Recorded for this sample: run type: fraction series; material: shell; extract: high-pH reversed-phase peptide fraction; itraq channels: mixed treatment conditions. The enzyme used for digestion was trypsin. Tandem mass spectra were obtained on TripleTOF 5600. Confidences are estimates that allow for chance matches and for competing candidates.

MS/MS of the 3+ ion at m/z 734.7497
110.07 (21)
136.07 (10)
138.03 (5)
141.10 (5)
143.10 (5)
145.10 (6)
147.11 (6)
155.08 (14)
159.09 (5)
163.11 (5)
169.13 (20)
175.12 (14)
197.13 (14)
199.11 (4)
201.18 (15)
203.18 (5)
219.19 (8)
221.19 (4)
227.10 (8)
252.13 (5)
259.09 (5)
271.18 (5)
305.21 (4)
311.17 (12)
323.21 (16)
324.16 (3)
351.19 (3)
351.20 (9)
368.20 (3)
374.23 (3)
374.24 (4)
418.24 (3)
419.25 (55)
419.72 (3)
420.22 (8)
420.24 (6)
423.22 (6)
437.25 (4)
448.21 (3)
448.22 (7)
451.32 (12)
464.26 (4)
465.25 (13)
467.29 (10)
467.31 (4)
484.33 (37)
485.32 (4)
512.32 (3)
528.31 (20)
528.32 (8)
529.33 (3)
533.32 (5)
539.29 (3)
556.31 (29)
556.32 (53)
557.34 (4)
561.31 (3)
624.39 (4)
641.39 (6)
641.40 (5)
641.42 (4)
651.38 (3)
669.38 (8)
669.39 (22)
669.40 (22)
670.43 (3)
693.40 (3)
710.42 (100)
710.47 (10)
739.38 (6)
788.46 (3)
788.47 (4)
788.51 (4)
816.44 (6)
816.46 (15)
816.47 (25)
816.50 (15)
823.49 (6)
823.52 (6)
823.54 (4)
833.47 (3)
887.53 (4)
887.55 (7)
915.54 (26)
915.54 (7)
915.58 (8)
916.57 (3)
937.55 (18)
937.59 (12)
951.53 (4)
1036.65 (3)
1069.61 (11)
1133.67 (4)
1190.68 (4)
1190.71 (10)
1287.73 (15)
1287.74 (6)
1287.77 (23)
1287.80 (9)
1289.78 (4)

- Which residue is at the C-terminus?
  R (arginine).

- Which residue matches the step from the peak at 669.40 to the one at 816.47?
  They sit 147.07 apart, and that matches phenylalanine (F) (residue mass 147.07).

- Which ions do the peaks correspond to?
  175.12	y1
484.33	y4
710.42	y6
823.49	y7
937.55	y8
1133.67	y10
1190.68	y11
1287.74	y12
419.25	b1
556.32	b2
669.40	b3
816.47	b4
915.54	b5
1069.61	b7
271.18	y2-NH3
467.29	y4-NH3
693.40	y6-NH3
539.29	b2-NH3
651.38	b3-H2O
528.32	a2
641.40	a3
155.08	int PG
169.13	int VP-CO
197.13	int VP
252.13	int PGP
311.17	int PVN
324.16	int PEP
351.20	int VPGP
423.22	int PEPV
465.25	int PGPVN
110.07	imm(H)

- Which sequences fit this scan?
  (itraq8)-NHLFVPGPVNIPEPVIR
Reliability: very strong